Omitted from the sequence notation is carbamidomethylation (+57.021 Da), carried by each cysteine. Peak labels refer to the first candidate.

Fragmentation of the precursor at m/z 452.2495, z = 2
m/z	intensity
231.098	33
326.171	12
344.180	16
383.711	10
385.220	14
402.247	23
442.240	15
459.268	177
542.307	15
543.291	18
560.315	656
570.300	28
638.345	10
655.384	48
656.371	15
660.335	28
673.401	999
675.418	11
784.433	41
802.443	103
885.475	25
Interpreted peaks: {"231.098": "b2", "326.171": "b3-H2O", "344.180": "b3", "385.220": "y3-NH3", "402.247": "y3", "442.240": "y4-NH3", "459.268": "y4", "542.307": "y5-H2O", "543.291": "y5-NH3", "560.315": "y5", "655.384": "y6-H2O", "656.371": "y6-NH3", "673.401": "y6", "784.433": "y7-H2O", "802.443": "y7"}
ID: TELTGNLR
Conf.: confident
Modifications: none | Elemental formula: C37H66N12O14 | Precursor error: +2.5 ppm | Bond coverage: 5 of 7 | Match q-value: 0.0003 | Neutral mass: 902.484 Da | Residues whose order the peaks leave open: N6-R8

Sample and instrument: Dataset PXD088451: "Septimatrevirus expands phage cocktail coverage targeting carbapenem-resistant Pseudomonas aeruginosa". Protease for the digest: trypsin. Measured on timsTOF HT.